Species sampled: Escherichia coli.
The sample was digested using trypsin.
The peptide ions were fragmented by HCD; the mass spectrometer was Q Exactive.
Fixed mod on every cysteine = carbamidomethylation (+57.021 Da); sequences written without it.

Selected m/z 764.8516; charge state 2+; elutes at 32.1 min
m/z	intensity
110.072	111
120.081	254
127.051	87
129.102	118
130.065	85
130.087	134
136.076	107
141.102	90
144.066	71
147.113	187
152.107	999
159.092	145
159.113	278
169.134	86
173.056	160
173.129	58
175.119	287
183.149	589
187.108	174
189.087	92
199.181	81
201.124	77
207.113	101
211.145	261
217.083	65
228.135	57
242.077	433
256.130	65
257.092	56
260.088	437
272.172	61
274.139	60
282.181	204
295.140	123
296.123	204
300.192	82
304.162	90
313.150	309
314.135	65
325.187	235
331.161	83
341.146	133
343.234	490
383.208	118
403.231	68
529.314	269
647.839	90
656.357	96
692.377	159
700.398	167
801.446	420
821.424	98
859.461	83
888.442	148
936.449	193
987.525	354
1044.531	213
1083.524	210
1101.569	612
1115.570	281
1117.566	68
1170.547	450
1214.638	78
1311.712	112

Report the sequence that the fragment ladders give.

Precursor at m/z 764.8516 and 2+, hence neutral mass 1527.689 Da.

For the y series, read from the C-terminus and start from water plus a proton (19.018):
y1 147.113: +128.095 = K
y(n) 343.234: +196.121 = a mass that would fit P + V
y(n) 529.314: +186.080 = W
y(n) 692.377: +163.063 = Y
y(n) 821.424: +129.047 = E
y(n) 936.449: +115.025 = D
y(n) 1083.524: +147.075 = F
y(n) 1170.547: +87.023 = S
Taking the last y ion from MH+ leaves 358.15 = a gap, left open

Reading the b ions from the N-terminus, with a proton (1.007) as the start:
b2 173.056: +172.049 = a mass that would fit D + G
b3 260.088: +87.032 = S

From b 260.088, y 1170.547 and the neutral mass: 99.07 = V

Together the steps give [172.049 Da]SVSFDEYW[196.121 Da]K, with each open stretch written as its mass.

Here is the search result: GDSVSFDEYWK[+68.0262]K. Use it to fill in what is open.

The gap of 172.049 is GD, calculated 172.048.
The gap of 196.121 is K[+68.0262], calculated 196.121.
Total: 1527.688 Da calculated, 1527.689 Da from the precursor.

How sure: secure, 99%
Fragment matches: 343.234 is y2; 1170.547 is y8; 260.088 is b3; 242.077 is b3-H2O; 529.314 is y3; 120.081 is F immonium; 1083.524 is y7; 936.449 is y6; 147.113 is y1; 173.056 is b2; 692.377 is y4; 159.092 is W immonium; 130.087 is y1-NH3; 341.146 is b4-H2O; 129.102 is y1-H2O; 136.076 is Y immonium; 821.424 is y5; 256.130 is int. SVS-H2O; 274.139 is int. SVS